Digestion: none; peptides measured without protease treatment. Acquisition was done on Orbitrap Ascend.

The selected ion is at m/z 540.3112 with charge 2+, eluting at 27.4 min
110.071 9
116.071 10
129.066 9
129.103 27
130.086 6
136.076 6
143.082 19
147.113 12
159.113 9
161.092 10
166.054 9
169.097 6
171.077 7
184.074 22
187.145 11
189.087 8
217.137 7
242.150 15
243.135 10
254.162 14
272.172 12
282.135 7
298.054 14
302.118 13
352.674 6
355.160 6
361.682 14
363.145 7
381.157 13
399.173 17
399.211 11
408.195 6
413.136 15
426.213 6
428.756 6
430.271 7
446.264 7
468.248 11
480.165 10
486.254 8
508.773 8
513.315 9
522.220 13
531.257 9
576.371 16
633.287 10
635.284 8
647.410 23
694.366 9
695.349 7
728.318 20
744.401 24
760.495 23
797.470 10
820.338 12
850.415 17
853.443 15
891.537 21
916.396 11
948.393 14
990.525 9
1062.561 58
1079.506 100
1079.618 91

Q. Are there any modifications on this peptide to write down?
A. Nope.

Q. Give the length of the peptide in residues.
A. Residues: 10.

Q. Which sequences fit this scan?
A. STMLATKTVK - secure, 99%

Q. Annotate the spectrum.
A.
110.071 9 ?
116.071 10 ?
129.066 9 ?
129.103 27 y1-H2O
130.086 6 y1-NH3
136.076 6 ?
143.082 19 ?
147.113 12 y1
159.113 9 ?
161.092 10 a2
166.054 9 ?
169.097 6 ?
171.077 7 b2-H2O
184.074 22 ?
187.145 11 ?
189.087 8 b2
217.137 7 ?
242.150 15 ?
243.135 10 ?
254.162 14 ?
272.172 12 ?
282.135 7 ?
298.054 14 ?
302.118 13 b3-H2O
352.674 6 ?
355.160 6 ?
361.682 14 ?
363.145 7 ?
381.157 13 ?
399.173 17 ?
399.211 11 ?
408.195 6 ?
413.136 15 ?
426.213 6 ?
428.756 6 ?
430.271 7 ?
446.264 7 ?
468.248 11 ?
480.165 10 ?
486.254 8 ?
508.773 8 ?
513.315 9 ?
522.220 13 ?
531.257 9 ?
576.371 16 y5
633.287 10 ?
635.284 8 ?
647.410 23 y6
694.366 9 ?
695.349 7 ?
728.318 20 ?
744.401 24 ?
760.495 23 y7
797.470 10 ?
820.338 12 ?
850.415 17 ?
853.443 15 ?
891.537 21 y8
916.396 11 ?
948.393 14 ?
990.525 9 ?
1062.561 58 ?
1079.506 100 ?
1079.618 91 prec

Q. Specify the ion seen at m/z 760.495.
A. mz=760.495; ion=y7; description=the last 7 residues (LATKTVK), charge 1+

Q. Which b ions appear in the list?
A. b2.

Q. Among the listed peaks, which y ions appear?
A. y1, y5, y6, y7 and y8.

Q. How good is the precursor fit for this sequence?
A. The m/z calculates to 540.3101, so the error is +2.1 ppm.